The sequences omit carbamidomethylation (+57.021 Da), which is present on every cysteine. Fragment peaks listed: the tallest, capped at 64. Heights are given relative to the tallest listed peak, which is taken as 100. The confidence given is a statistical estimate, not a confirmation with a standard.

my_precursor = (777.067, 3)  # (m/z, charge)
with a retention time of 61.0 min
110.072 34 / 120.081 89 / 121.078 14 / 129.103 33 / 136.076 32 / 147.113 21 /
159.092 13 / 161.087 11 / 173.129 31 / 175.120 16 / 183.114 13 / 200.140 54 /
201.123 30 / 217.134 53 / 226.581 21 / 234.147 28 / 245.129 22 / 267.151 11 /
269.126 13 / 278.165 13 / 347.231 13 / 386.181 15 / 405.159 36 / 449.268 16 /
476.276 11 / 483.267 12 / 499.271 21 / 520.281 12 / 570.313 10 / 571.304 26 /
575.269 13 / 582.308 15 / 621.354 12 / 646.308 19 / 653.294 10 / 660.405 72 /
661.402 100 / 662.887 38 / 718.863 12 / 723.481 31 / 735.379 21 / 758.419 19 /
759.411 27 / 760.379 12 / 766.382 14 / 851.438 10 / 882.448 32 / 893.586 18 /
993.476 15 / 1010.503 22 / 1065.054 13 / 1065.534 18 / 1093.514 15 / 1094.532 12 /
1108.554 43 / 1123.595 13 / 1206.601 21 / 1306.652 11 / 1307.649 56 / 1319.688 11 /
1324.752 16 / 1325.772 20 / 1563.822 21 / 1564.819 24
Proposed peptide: ISEEVAHPETLLQFCVEISK
Estimated probability: 0.99
Modifications: only the fixed ones; Formula: C103H165N25O34S; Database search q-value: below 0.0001; Measured neutral mass: 2328.179 Da
Peak annotations: y1 147.113; y2 234.147; y3 347.231; y4 476.276; y6 735.379; y7 882.448; y8 1010.503; y9 1123.595; y13 1563.822; y18^2 1065.054; y19^2 1108.554; b2 201.123; b7 766.382; b10 1093.514; b11 1206.601; b12 1319.688; y1-H2O 129.103; y8-NH3 993.476; b2-H2O 183.114; a2 173.129; a10 1065.534; imm H 110.072; imm F 120.081; y13 M+1 1564.819

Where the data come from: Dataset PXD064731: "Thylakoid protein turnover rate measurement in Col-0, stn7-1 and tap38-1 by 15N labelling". The sample comes from Arabidopsis thaliana. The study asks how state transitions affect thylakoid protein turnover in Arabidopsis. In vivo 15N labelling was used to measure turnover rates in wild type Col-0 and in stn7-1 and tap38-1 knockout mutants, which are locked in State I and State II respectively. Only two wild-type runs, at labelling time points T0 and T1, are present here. The sample: strain: Col-0; genotype: wild type; treatment: 15N metabolic labelling. For digestion, trypsin was used. Acquired on Orbitrap Exploris 240 with HCD.